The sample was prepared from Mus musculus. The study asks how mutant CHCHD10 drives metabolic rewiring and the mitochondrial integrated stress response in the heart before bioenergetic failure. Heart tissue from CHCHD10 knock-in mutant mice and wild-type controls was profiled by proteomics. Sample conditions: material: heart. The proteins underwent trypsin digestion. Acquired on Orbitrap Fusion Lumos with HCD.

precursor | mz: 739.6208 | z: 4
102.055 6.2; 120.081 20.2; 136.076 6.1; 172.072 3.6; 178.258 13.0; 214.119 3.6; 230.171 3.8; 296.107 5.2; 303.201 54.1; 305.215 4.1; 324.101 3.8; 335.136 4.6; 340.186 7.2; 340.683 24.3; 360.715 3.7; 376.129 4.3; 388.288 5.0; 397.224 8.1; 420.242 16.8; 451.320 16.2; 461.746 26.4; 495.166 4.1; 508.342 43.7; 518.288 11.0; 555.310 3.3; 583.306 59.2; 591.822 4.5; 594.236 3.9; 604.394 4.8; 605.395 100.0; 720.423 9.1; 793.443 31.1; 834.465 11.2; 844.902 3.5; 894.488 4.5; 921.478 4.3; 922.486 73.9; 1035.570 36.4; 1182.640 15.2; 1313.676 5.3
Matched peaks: {"y1": 451.320, "y2": 508.342, "y3": 605.395, "y3^2": 303.201, "y4": 720.423, "y4^2": 360.715, "y5": 834.465, "b1": 420.242, "b2": 583.306, "b4": 793.443, "b5": 922.486, "b6": 1035.570, "b7": 1182.640, "b8": 1313.676, "a2": 555.310, "a5": 894.488, "int(GN)": 172.072, "int(NV)": 214.119, "int(C(+57.02)Y-CO)": 296.107, "int(C(+57.02)Y)": 324.101, "int(YGN)": 335.136, "int(PLE)": 340.186, "int(SQC(+57.02))": 376.129, "int(C(+57.02)YGN)": 495.166, "immonium E": 102.055, "immonium F": 120.081, "immonium Y": 136.076, "intact tag": 305.215}
Top hit: (+304.21)-DYPLELFMSQC(+57.02)YGNVNDPGK(+304.21), near certain, 99%
Mods: a TMTpro tag on the N-terminus, carbamidomethylation on C11 and a TMTpro tag on K20; Formula: C119[13C]14H201N27[15N]4O40S2; Explained intensity: 83%; Backbone bonds with an ion: 12 of 19; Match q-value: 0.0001; Source protein: 2-oxoisovalerate dehydrogenase subunit alpha, mitochondrial (Bckdha, P50136); Organism: Mus musculus; Observed mass: 2954.454 Da